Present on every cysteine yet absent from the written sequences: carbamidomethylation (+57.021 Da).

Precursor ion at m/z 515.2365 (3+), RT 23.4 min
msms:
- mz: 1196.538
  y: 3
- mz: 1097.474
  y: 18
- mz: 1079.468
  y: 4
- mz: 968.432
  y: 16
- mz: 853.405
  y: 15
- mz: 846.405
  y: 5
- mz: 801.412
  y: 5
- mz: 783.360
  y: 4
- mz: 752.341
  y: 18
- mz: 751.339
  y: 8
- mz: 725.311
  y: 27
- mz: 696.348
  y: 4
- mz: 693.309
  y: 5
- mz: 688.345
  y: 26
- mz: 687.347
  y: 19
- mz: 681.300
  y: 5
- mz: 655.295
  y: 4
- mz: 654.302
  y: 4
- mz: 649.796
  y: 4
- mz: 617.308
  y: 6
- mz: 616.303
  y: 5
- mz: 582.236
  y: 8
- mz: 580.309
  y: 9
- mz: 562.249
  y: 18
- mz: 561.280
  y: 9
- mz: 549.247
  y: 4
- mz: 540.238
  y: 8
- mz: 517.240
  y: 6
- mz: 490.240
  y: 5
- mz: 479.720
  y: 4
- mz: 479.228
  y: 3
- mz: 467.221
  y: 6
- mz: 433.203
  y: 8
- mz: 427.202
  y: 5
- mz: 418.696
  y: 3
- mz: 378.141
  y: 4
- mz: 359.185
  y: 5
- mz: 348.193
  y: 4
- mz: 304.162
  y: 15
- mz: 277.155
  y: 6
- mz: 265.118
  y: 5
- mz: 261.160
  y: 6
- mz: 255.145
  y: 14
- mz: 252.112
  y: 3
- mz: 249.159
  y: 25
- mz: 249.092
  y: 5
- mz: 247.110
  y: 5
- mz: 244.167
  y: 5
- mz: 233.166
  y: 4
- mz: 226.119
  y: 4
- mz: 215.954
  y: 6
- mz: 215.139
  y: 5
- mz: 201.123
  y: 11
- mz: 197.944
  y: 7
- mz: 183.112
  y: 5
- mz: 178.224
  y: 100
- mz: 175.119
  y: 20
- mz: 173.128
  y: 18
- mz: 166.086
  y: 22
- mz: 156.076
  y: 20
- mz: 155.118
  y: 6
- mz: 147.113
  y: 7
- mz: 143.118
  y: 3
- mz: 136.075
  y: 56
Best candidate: VM(ox)TVEDKYEEER
P(correct): 99%
Chemical formula: C64H102N16O26S; Theoretical neutral mass: 1542.6872 Da; Error: +0.3 ppm; Bond coverage: 10 of 11; Measured neutral mass: 1542.688 Da
What each peak is:
m/z 175.119: y(1)
m/z 304.162: y(2)
m/z 433.203: y(3)
m/z 562.249: y(4)
m/z 725.311: y(5)
m/z 853.405: y(6)
m/z 427.202: y(6)^2+
m/z 968.432: y(7)
m/z 1097.474: y(8)
m/z 549.247: y(8)^2+
m/z 1196.538: y(9)
m/z 247.110: b(2)
m/z 418.696: y(6)-NH3^2+
m/z 1079.468: y(8)-H2O
m/z 540.238: y(8)-H2O^2+
m/z 183.112: b(2)-CH4SO
m/z 136.075: immonium Y

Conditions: In terms of species, the sample is from Arabidopsis thaliana. Conditions of this sample: strain: Col-0; method: IP-MS, 140 min gradient, Orbitrap. The digesting enzyme was trypsin. Ions fragmented via HCD.